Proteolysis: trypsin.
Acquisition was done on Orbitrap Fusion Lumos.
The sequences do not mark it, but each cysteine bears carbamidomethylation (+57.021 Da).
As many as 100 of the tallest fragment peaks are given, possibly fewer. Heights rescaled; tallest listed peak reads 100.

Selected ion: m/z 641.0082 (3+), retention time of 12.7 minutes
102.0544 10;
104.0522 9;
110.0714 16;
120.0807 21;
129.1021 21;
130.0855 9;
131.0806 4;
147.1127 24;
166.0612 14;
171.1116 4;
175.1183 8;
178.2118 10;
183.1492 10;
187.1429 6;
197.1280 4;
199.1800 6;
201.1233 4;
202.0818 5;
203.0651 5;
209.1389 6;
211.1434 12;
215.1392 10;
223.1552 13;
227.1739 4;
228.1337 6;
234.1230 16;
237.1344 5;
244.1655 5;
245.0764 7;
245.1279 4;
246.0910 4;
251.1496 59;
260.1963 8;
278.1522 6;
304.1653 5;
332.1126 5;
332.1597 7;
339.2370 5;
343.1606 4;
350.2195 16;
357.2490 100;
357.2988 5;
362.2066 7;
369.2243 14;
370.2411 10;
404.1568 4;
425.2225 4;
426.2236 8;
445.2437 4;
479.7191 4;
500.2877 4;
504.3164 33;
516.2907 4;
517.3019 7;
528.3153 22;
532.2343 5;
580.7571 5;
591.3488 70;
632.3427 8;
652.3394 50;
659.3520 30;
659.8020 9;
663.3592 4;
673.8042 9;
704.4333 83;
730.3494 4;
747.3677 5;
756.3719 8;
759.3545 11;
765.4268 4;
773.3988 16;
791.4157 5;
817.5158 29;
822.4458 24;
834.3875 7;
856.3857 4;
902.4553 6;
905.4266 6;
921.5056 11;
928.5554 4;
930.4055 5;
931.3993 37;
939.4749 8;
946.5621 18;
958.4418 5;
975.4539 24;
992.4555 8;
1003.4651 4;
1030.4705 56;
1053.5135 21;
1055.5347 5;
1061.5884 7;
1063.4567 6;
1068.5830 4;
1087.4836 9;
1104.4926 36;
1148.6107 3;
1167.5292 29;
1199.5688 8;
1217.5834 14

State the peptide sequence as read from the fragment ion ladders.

With m/z 641.0082 and charge 3+, the precursor has a neutral mass of 1920.003 Da.

y ions, from the C-terminus, starting at water plus a proton (19.018):
y1 147.1127: +128.0949 = K
y2 260.1963: +113.0836 = L/I
y3 357.2490: +97.0527 = P
y4 504.3164: +147.0674 = F
y5 591.3488: +87.0324 = S
y6 704.4333: +113.0845 = L/I
y7 817.5158: +113.0825 = L/I
y8 946.5621: +129.0463 = E
y9 1061.5884: +115.0263 = D
y10 1148.6107: +87.0223 = S
From the last y ion to the whole peptide (MH+): 772.40 = a gap, left open

b fragments, read from the N-terminus, starting with one proton (1.007):
b? 370.2411: +369.2338 = a gap, left open
b? 528.3153: +158.0742 = maybe A + S, or G + T; order not shown
b? 659.3520: +131.0367 = M
b? 773.3988: +114.0468 = N
b? 975.4539: +202.0551 = maybe D + S; order not shown
b? 1104.4926: +129.0387 = E
b? 1217.5834: +113.0908 = L/I

Putting the steps together: [gap 369.2338][gap 158.0742]MNSDELLSFPLK. This is not a full sequence. L is written for L/I.

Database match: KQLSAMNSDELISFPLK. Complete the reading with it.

369.2338: KQL, 369.238 by calculation
158.0742: SA, 158.069 by calculation
Its calculated mass is 1920.003 Da, and the precursor gives 1920.003.

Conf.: 99%
What each peak is: imm(E) at 102.0544; imm(M) at 104.0522; b2-H2O++ at 120.0807; y1-H2O at 129.1021; y1-NH3 at 130.0855; y1 at 147.1127; int PL-CO at 183.1492; int LI-CO at 199.1800; int LS at 201.1233; int NS at 202.0818; int SD at 203.0651; int PL at 211.1434; int LI at 227.1739; int DE at 245.0764; int FP at 245.1279; int MN at 246.0910; y2 at 260.1963; int SFP at 332.1597; y3-H2O at 339.2370; y3 at 357.2490; b3 at 370.2411; int SAMN at 404.1568; int ISFP at 445.2437; b9-NH3++ at 479.7191; y4 at 504.3164; b5 at 528.3153; y5 at 591.3488; b6 at 659.3520; y6 at 704.4333; b7-NH3 at 756.3719; b7 at 773.3988; y7 at 817.5158; y8-H2O at 928.5554; y8 at 946.5621; b9 at 975.4539; y9 at 1061.5884; b10 at 1104.4926; y10 at 1148.6107; b11-H2O at 1199.5688; b11 at 1217.5834